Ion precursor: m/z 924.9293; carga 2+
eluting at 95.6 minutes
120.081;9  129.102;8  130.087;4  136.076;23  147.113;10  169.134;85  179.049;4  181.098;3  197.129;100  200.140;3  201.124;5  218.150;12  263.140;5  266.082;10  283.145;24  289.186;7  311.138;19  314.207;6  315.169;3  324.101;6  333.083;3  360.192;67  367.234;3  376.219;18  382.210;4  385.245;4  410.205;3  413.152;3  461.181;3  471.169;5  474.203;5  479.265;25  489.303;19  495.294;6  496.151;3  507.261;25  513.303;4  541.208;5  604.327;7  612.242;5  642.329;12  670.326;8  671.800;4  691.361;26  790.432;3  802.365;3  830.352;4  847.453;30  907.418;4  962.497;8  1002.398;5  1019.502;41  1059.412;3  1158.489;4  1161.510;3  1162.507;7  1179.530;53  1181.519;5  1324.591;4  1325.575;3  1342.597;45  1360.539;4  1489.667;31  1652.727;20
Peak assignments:
147.113	y1 +K
218.150	y2 +A
289.186	y3 +A
376.219	y4 +S
489.303	y5 +L
604.327	y6 +D
691.361	y7 +S
790.432	y8 +V
847.453	y9 +G
1019.502	y11 +GD
1179.530	y12 +C[+57.0215]
1342.597	y13 +Y
671.800	y13++
1489.667	y14 +F
1652.727	y15 +Y
197.129	b2 +PV
360.192	b3 +Y
507.261	b4 +F
670.326	b5 +Y
830.352	b6 +C[+57.0215]
1002.398	b8 +GD
1158.489	b10 +GV
1360.539	b12 +SD
129.102	y1-H2O
130.087	y1-NH3
200.140	y2-H2O
201.124	y2-NH3
1161.510	y12-H2O
1162.507	y12-NH3
1324.591	y13-H2O
1325.575	y13-NH3
169.134	a2
479.265	a4
642.329	a5
263.140	internal-VY
283.145	internal-YF-CO
311.138	internal-YF
324.101	internal-YC[+57.0215]
410.205	internal-VYF
471.169	internal-FYC[+57.0215]
474.203	internal-YFY
496.151	internal-YC[+57.0215]GD
120.081	immonium F
136.076	immonium Y
Candidate peptides: {"PVYFYC[+57.0215]GDGVSDLSAAK": "almost certain, 99%"}
Calculated mass: 1847.8400 Da
Error: +2.2 ppm
Observed mass: 1847.844 Da
Residues whose order the peaks leave open: P1-V2, G7-D8

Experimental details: The proteins underwent trypsin digestion. The peptide ions were fragmented by HCD.